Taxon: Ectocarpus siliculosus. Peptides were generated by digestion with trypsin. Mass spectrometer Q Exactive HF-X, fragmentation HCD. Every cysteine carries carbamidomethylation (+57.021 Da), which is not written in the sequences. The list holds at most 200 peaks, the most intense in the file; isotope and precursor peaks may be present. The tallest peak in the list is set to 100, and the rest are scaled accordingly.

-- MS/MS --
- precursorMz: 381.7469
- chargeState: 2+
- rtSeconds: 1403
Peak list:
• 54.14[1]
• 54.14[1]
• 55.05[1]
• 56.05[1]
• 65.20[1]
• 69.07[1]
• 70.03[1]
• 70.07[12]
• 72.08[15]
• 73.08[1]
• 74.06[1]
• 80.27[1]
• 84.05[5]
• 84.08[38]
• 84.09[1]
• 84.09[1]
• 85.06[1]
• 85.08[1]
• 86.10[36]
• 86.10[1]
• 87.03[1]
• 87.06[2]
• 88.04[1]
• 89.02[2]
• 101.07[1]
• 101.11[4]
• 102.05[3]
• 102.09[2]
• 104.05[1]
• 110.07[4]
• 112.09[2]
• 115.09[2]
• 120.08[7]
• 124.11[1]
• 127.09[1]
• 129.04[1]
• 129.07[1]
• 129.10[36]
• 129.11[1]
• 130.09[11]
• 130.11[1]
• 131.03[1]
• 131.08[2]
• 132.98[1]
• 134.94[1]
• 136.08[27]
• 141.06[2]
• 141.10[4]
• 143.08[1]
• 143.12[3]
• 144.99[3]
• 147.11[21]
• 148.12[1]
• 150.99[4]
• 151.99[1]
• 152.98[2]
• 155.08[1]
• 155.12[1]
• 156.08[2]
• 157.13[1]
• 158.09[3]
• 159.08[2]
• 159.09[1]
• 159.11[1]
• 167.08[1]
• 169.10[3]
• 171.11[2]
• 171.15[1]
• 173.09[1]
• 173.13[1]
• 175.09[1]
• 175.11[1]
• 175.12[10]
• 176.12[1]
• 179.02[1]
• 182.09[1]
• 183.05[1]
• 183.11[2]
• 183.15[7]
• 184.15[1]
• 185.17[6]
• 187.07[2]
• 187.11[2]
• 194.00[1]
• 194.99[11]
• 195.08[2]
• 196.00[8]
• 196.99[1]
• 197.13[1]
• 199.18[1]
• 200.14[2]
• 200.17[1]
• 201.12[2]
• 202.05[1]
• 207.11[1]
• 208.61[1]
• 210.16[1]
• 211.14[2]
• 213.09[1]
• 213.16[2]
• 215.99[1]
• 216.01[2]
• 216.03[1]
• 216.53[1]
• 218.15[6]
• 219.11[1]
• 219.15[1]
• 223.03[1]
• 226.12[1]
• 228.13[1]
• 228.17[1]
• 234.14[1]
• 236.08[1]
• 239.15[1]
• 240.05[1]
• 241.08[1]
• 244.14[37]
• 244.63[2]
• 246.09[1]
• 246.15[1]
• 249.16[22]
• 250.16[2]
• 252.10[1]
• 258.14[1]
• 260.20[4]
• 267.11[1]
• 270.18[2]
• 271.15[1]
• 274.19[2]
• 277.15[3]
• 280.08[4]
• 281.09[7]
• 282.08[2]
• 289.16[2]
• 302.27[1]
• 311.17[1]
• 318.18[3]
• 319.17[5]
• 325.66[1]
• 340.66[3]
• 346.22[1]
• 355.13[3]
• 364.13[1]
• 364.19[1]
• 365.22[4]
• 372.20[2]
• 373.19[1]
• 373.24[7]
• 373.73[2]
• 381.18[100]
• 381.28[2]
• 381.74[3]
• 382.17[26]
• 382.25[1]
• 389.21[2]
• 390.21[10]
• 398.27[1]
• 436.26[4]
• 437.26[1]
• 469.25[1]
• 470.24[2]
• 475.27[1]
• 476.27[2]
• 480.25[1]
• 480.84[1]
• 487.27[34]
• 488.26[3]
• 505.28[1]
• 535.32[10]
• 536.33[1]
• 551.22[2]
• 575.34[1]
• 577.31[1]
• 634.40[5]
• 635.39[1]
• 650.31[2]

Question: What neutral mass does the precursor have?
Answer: The calculation (m/z − 1.00728) × 2 returns 761.479 Da.

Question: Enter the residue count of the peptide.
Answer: It contains 7 residues.

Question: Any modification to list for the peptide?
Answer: Nope.

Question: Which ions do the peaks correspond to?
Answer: imm. V = 72.08 | imm. V isotope = 73.08 | imm. K-NH3 = 84.08 | a1 = 101.11 | imm. F = 120.08 | y1-H2O = 129.10 | y1-NH3 = 130.09 | y1-H2O isotope = 130.11 | y1 = 147.11 | y1 isotope = 148.12 | y2-H2O = 200.14 | a2 = 200.17 | y2-NH3 = 201.12 | b2-H2O = 210.16 | b2-NH3 = 211.14 | y2 = 218.15 | b2 = 228.17 | y3 = 365.22 | prec-NH3^2 = 373.24 | b4 = 398.27 | y4 = 436.26 | y5 = 535.32 | y5 isotope = 536.33 | y6 = 634.40

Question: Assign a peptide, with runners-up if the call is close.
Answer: KVVAFAK, 99%

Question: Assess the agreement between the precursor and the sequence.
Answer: Theoretical m/z 381.7473; mass error -0.9 ppm.

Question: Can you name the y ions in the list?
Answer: y1, y2, y3, y4, y5 and y6.

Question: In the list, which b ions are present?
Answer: b2 and b4.